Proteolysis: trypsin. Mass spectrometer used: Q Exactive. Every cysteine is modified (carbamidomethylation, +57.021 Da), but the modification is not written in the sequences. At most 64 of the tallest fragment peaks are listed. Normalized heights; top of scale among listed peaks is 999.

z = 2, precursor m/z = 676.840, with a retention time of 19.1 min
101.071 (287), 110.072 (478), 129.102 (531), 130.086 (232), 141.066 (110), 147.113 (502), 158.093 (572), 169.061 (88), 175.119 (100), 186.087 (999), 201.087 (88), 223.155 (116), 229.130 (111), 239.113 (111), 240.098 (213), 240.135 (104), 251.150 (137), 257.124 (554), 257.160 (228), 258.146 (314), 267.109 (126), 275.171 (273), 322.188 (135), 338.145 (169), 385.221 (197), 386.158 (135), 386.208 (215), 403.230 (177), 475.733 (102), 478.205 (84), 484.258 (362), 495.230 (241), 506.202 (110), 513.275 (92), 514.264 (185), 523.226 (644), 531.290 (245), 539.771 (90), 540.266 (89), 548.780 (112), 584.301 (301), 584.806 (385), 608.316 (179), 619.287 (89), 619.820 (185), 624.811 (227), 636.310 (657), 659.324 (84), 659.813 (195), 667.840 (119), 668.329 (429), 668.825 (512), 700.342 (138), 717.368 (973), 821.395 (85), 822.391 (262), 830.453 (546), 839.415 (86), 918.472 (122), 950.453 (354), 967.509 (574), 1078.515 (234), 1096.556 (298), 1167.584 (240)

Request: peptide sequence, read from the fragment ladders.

Since the precursor at m/z 676.840 has charge 2+, its neutral mass is 1351.665 Da.

The y series goes from the C-terminus, and its starting value is water plus a proton (19.018):
y1 147.113: +128.095 = K
y2 275.171: +128.058 = Q
y3 403.230: +128.059 = Q
y4 531.290: +128.060 = Q
y5 717.368: +186.078 = W
y6 830.453: +113.085 = L/I
y7 967.509: +137.056 = H
y8 1096.556: +129.047 = E
y9 1167.584: +71.028 = A
MH+ - last y ion: 185.09 = maybe A + N, or G + Q; order not shown

Reading the b ions from the N-terminus, with a proton (1.007) as the start:
b2 186.087: +185.080 = maybe A + N, or G + Q; order not shown
b3 257.124: +71.037 = A
b5 523.226: +266.102 = maybe E + H; order not shown
b6 636.310: +113.084 = L/I
b7 822.391: +186.081 = W
b8 950.453: +128.062 = Q
b9 1078.515: +128.062 = Q
From the final b ion to the whole peptide (MH+ minus water): 256.15 = maybe K + Q; order not shown

So far the sequence reads <185.080>AEHLWQQQK, with masses in place of the unread parts. L stands for leucine or isoleucine, which have the same mass.

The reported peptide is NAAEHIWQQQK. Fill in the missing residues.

185.080: NA, 185.080 by calculation
Total: 1351.663 Da calculated, 1351.665 Da from the precursor.

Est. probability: 99%
What each peak is:
147.113	y1
275.171	y2
403.230	y3
531.290	y4
717.368	y5
830.453	y6
967.509	y7
484.258	y7^2
1096.556	y8
548.780	y8^2
1167.584	y9
584.301	y9^2
619.820	y10^2
186.087	b2
257.124	b3
523.226	b5
636.310	b6
822.391	b7
950.453	b8
475.733	b8^2
1078.515	b9
129.102	y1-H2O
130.086	y1-NH3
257.160	y2-H2O
258.146	y2-NH3
385.221	y3-H2O
386.208	y3-NH3
513.275	y4-H2O
514.264	y4-NH3
700.342	y5-NH3
540.266	y8-NH3^2
169.061	b2-NH3
239.113	b3-H2O
240.098	b3-NH3
506.202	b5-NH3
619.287	b6-NH3
158.093	a2
229.130	a3
495.230	a5
608.316	a6
667.840	p-H2O^2
668.329	p-NH3^2
201.087	internal-AE
223.155	internal-HI-CO
251.150	internal-HI
267.109	internal-EH
338.145	internal-AEH
101.071	Q immonium
110.072	H immonium
584.806	y9^2 isotope
668.825	p-NH3^2 isotope